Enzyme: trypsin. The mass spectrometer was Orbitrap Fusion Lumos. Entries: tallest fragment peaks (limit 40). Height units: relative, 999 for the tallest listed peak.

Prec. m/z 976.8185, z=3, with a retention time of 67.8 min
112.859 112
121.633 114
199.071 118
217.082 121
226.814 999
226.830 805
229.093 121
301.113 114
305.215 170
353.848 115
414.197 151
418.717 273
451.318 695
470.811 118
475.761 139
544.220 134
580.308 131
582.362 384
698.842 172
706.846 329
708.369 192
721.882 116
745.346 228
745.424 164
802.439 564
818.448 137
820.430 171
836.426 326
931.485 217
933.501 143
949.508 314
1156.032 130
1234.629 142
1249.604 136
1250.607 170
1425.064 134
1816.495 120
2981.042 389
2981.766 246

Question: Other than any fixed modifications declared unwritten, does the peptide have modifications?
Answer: Yes, it carries a TMTpro tag on the N-terminus, oxidation on M1 and a TMTpro tag on K20.

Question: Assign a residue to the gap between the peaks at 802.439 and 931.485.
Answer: Difference 129.046, in line with glutamate (E) (residue mass 129.043).

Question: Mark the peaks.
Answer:
  451.318 y1
  582.362 y2
  745.424 y3
  802.439 y4
  931.485 y5
  580.308 b2
  708.369 b3
  836.426 b4
  949.508 b5
  1249.604 b8
  706.846 y10-NH3(2+)
  301.113 internal-GDQ
  414.197 internal-QLGD
  305.215 tag ion
  1250.607 b8+i

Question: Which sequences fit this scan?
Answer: (tmtpro)-M(ox)QQQLGDQYSELAANEGYMK(tmtpro)
Match confidence: 99%
Not ruled out: -

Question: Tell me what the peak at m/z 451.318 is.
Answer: Identity of m/z 451.318: y1 - the last residue (K), charge 1+.

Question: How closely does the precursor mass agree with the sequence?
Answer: Computed m/z 976.8170, giving +1.6 ppm error.

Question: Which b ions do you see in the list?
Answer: b2, b3, b4, b5 and b8.

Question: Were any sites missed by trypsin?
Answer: No missed sites.